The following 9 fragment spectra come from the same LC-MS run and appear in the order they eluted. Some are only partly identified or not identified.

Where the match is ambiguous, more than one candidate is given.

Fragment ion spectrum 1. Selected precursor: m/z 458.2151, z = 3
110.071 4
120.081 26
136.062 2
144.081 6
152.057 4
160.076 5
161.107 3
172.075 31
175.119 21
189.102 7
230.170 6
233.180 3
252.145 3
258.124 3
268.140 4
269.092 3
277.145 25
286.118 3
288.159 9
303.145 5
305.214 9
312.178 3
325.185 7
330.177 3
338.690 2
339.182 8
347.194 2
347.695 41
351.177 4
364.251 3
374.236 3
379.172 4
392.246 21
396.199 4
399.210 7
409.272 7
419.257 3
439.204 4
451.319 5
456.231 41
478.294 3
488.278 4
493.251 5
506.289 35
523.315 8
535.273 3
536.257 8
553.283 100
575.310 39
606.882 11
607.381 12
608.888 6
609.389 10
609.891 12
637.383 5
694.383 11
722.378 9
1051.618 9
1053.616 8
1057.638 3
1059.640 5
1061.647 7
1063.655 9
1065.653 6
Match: [+304.2071]-SNS[+79.9663]FPGSHR
Estimated probability: 99%
Monoisotopic mass: 1371.6257 Da | Precursor error: -1.6 ppm | Explained intensity: 55% | Source protein: Rho guanine nucleotide exchange factor 5 (Arhgef5, E9Q7D5) | Taxon: Mus musculus
Identified fragments: 553.283 -> y5, 456.231 -> y4, 575.310 -> b3-H3PO4, 506.289 -> b2, 120.081 -> imm(F), 277.145 -> y5^2+, 392.246 -> b1, 175.119 -> y1, 722.378 -> b4-H3PO4, 305.214 -> cleaved tag, 536.257 -> y5-NH3, 399.210 -> y3, 439.204 -> y4-NH3, 488.278 -> b2-H2O, 379.172 -> internal PGSH, 110.071 -> imm(H), 268.140 -> y5-H2O^2+, 312.178 -> y2, 535.273 -> y5-H2O, 478.294 -> a2, 364.251 -> a1

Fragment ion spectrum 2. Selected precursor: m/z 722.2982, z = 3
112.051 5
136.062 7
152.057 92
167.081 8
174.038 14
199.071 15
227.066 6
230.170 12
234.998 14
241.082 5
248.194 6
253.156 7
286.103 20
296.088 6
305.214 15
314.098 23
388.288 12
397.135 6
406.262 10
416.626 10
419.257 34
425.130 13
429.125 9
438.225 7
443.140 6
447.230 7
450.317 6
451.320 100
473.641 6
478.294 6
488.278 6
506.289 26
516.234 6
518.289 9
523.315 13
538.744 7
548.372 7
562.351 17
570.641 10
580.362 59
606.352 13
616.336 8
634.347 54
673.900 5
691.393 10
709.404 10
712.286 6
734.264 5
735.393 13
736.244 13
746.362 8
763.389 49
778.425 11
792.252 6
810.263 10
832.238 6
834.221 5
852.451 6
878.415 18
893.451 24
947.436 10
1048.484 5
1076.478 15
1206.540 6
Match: [+304.2071]-NSQEDS[+79.9663]EDS[+79.9663]EEK[+304.2071]
Estimated probability: 99%
Monoisotopic mass: 2163.8743 Da | Precursor error: -0.7 ppm | Explained intensity: 53% | Source protein: Nuclear ubiquitous casein and cyclin-dependent kinase substrate 1 (Nucks1, Q80XU3) | Taxon: Mus musculus
Identified fragments: 451.320 -> y1, 580.362 -> y2, 634.347 -> b3, 763.389 -> b4, 419.257 -> b1, 506.289 -> b2, 893.451 -> y5-H3PO4, 878.415 -> b5, 562.351 -> y2-H2O, 305.214 -> cleaved tag, 1076.478 -> b7-H3PO4, 606.352 -> a3, 735.393 -> a4, 778.425 -> y4-H3PO4, 691.393 -> y3-H2O, 947.436 -> b6-H3PO4, 709.404 -> y3, 746.362 -> b4-NH3, 616.336 -> b3-H2O, 447.230 -> y5-H3PO4^2+, 488.278 -> b2-H2O, 478.294 -> a2

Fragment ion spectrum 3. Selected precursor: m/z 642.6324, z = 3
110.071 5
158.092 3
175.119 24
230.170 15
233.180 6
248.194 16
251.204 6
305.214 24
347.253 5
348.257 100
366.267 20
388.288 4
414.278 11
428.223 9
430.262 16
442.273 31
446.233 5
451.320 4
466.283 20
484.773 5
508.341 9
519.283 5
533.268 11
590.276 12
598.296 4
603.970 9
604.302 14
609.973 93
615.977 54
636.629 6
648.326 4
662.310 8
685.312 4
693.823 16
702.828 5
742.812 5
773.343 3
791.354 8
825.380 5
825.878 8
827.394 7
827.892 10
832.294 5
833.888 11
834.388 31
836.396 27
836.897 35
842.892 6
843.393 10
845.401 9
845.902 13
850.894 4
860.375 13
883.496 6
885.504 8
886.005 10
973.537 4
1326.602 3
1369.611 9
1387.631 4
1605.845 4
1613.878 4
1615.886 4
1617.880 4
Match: [+304.2071]-HPSWRS[+79.9663]EETQER
Estimated probability: 99%
Monoisotopic mass: 1924.8753 Da | Precursor error: +0.0 ppm | Explained intensity: 34% | Source protein: Eukaryotic translation initiation factor 4B (Eif4b, Q8BGD9) | Taxon: Mus musculus
Identified fragments: 609.973 -> precursor-H3PO4^3+, 442.273 -> b1, 175.119 -> y1, 305.214 -> cleaved tag, 693.823 -> y11-H3PO4^2+, 860.375 -> y7-H3PO4, 414.278 -> a1, 533.268 -> y4, 827.892 -> b11-H3PO4^2+ 13C, 662.310 -> y5, 791.354 -> y6, 827.394 -> b11-H3PO4^2+, 636.629 -> precursor-H2O^3+, 519.283 -> b6-H3PO4^2+, 110.071 -> imm(H), 484.773 -> b5^2+, 742.812 -> y11^2+, 648.326 -> b8-H3PO4^2+, 773.343 -> y6-H2O, 158.092 -> y1-NH3

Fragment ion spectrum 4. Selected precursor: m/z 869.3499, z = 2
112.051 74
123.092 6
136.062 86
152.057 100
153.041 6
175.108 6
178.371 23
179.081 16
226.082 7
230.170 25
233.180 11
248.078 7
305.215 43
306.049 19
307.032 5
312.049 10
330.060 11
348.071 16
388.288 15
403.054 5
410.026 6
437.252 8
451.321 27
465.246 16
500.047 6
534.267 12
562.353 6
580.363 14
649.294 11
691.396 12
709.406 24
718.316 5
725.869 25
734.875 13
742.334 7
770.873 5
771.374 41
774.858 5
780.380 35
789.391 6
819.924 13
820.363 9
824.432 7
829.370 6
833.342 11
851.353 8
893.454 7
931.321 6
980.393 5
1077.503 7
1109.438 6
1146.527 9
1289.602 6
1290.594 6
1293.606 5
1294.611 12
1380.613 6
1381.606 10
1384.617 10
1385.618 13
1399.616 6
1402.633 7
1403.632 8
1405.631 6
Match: [+304.2071]-C[+57.0215]S[+79.9663]DS[+79.9663]DEEK[+304.2071]
Estimated probability: 99%
Monoisotopic mass: 1736.6863 Da | Precursor error: -0.6 ppm | Explained intensity: 21% | Source protein: Clathrin interactor 1 (Clint1, Q99KN9) | Taxon: Mus musculus
Identified fragments: 305.215 -> cleaved tag, 451.321 -> y1, 709.406 -> y3, 465.246 -> b1, 580.363 -> y2, 534.267 -> b2-H3PO4, 691.396 -> y3-H2O, 649.294 -> b3-H3PO4, 820.363 -> precursor-H3PO4^2+, 437.252 -> a1, 824.432 -> y4, 893.454 -> y5-H3PO4, 562.353 -> y2-H2O, 931.321 -> b5-H3PO4

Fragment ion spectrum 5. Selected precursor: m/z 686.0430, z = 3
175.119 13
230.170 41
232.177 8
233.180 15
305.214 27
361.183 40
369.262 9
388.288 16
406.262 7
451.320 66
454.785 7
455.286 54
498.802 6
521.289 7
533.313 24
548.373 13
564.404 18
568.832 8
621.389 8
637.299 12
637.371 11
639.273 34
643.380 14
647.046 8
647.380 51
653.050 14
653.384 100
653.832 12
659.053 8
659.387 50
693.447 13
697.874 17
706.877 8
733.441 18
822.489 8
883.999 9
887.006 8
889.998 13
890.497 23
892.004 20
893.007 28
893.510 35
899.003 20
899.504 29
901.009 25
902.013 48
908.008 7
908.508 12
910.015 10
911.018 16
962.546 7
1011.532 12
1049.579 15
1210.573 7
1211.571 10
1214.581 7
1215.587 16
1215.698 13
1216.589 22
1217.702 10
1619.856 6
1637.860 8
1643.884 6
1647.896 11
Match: [+304.2071]-K[+304.2071]GDSS[+79.9663]AEELK[+304.2071]
Estimated probability: 98%
Monoisotopic mass: 2055.1071 Da | Precursor error: +0.0 ppm | Explained intensity: 31% | Source protein: Large ribosomal subunit protein eL13 (Rpl13, P47963) | Taxon: Mus musculus
Identified fragments: 653.384 -> precursor-H3PO4^3+, 451.320 -> y1, 455.286 -> b3^2+, 305.214 -> cleaved tag, 533.313 -> b5-H3PO4^2+, 564.404 -> y2, 697.874 -> b8-H3PO4^2+, 1049.579 -> y7-H3PO4, 693.447 -> y3, 369.262 -> b1^2+, 568.832 -> b6-H3PO4^2+, 822.489 -> y4, 962.546 -> y6-H3PO4, 498.802 -> b4^2+

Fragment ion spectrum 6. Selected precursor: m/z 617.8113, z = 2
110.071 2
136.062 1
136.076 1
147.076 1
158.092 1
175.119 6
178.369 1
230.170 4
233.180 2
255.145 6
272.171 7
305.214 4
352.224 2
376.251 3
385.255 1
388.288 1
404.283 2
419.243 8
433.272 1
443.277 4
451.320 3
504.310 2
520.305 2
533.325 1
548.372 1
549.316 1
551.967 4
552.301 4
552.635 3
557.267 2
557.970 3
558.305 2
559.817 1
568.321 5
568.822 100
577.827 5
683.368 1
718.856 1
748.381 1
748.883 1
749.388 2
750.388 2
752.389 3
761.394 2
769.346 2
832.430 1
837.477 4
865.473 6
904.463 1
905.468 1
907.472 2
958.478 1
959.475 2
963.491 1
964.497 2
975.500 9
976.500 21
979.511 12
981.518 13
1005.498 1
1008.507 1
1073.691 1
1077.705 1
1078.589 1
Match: [+304.2071]-AGSYS[+79.9663]LPR
Estimated probability: 99%
Monoisotopic mass: 1233.6079 Da | Precursor error: +0.1 ppm | Explained intensity: 49% | Source protein: Specifically androgen-regulated gene protein (Sarg, Q8BI29) | Taxon: Mus musculus
Identified fragments: 568.822 -> precursor-H3PO4^2+, 272.171 -> y2, 865.473 -> b6-H3PO4, 175.119 -> y1, 255.145 -> y2-NH3, 305.214 -> cleaved tag, 376.251 -> b1, 752.389 -> b5-H3PO4, 761.394 -> y7-H3PO4, 520.305 -> b3, 385.255 -> y3, 683.368 -> b4, 136.076 -> imm(Y), 158.092 -> y1-NH3, 433.272 -> b2

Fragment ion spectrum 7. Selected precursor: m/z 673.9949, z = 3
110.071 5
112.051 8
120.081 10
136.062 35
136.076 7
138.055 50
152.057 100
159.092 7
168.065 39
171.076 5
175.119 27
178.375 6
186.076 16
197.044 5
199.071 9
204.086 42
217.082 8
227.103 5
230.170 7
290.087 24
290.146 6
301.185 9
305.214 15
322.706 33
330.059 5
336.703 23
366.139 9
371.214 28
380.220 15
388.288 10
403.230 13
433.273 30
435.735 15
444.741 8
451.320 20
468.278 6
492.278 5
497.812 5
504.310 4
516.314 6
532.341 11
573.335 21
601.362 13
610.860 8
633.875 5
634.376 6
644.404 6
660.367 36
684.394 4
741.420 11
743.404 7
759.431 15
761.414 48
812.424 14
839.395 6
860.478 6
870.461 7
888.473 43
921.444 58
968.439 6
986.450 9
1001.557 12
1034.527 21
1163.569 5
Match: [+304.2071]-QVS[+79.9663]ASELC[+57.0215]TSGILDR
Estimated probability: 99%
Monoisotopic mass: 2018.9669 Da | Precursor error: -2.0 ppm | Explained intensity: 38% | Source protein: Epiplakin (Eppk1, Q8R0W0) | Taxon: Mus musculus
Identified fragments: 921.444 -> y8, 761.414 -> y7, 888.473 -> b6-H3PO4, 660.367 -> y6, 433.273 -> b1, 175.119 -> y1, 573.335 -> y5, 1034.527 -> y9, 305.214 -> cleaved tag, 759.431 -> b5-H3PO4, 403.230 -> y3, 601.362 -> b3-H3PO4, 1001.557 -> b7-H3PO4, 532.341 -> b2, 986.450 -> b6, 743.404 -> y7-H2O, 839.395 -> b5-H2O, 290.146 -> y2, 968.439 -> b6-H2O, 516.314 -> y4, 1163.569 -> y10

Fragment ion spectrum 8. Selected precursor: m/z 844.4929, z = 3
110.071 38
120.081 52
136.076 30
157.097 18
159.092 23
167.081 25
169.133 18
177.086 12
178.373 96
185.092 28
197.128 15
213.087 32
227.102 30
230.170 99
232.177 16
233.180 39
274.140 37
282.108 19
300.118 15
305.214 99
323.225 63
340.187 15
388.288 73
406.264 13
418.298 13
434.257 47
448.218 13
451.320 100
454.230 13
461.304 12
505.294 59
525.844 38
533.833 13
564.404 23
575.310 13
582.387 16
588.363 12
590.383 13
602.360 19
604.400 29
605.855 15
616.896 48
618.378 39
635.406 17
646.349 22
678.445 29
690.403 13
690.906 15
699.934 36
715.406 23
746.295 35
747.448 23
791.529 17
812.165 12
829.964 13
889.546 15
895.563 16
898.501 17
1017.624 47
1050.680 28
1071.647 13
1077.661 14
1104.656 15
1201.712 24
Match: [+304.2071]-EALK[+304.2071]IS[+79.9663]PSPELNLK[+304.2071]
Estimated probability: 99%
Monoisotopic mass: 2530.4593 Da | Precursor error: -1.0 ppm | Explained intensity: 36%
Identified fragments: 451.320 -> y1, 305.214 -> cleaved tag, 505.294 -> b2, 616.896 -> b6-H3PO4^2+, 1017.624 -> y6, 434.257 -> b1, 618.378 -> b3, 525.844 -> b4^2+, 678.445 -> y3, 1050.680 -> b4, 1201.712 -> y8, 564.404 -> y2, 791.529 -> y4, 582.387 -> b5^2+, 1104.656 -> y7, 340.187 -> internal PEL, 590.383 -> a3, 406.264 -> a1, 454.230 -> internal PELN

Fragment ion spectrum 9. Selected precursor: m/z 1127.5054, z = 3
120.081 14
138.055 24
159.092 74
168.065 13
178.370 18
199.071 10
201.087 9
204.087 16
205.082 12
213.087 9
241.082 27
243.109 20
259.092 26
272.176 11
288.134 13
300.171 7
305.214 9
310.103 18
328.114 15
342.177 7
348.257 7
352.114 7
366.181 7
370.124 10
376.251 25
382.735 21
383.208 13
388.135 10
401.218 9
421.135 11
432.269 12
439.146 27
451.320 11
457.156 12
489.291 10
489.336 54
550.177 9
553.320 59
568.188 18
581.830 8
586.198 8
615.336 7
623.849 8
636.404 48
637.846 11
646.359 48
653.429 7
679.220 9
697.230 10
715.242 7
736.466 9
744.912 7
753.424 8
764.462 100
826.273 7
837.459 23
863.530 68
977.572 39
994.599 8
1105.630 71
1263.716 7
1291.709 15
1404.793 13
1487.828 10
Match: [+304.2071]-ALFQVNQWLTWLETAEEEES[+79.9663]EEEAD
Estimated probability: 60%
Other contenders: [+304.2071]-ALFQVNQWLT[+79.9663]WLETAEEEESEEEAD [15%]; [+304.2071]-ALFQVNQWLTWLET[+79.9663]AEEEESEEEAD [15%]
The site of the modification is ambiguous.
Source protein: Eukaryotic translation initiation factor 4 gamma 2 (Eif4g2, Q62448) | Taxon: Mus musculus
Identified fragments (best match): 764.462 -> b4, 159.092 -> imm(W), 1105.630 -> b7, 863.530 -> b5, 489.336 -> b2, 636.404 -> b3, 977.572 -> b6, 241.082 -> internal EE-H2O, 259.092 -> internal EE, 376.251 -> b1, 243.109 -> internal NQ, 1291.709 -> b8, 120.081 -> imm(F), 1404.793 -> b9, 383.208 -> internal WLT-H2O, 288.134 -> internal TW, 205.082 -> y2, 272.176 -> internal WL-CO, 370.124 -> internal EEE-H2O, 388.135 -> internal EEE, 1487.828 -> b10-H2O, 201.087 -> internal AE, 736.466 -> a4, 401.218 -> internal WLT, 305.214 -> cleaved tag, 342.177 -> internal QVN, 348.257 -> a1, 1263.716 -> a8, 300.171 -> internal WL

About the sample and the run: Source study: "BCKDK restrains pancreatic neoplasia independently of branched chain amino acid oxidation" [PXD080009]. Species sampled: Mus musculus. Protease: trypsin. Fragmentation: HCD; instrument: Orbitrap Fusion Lumos.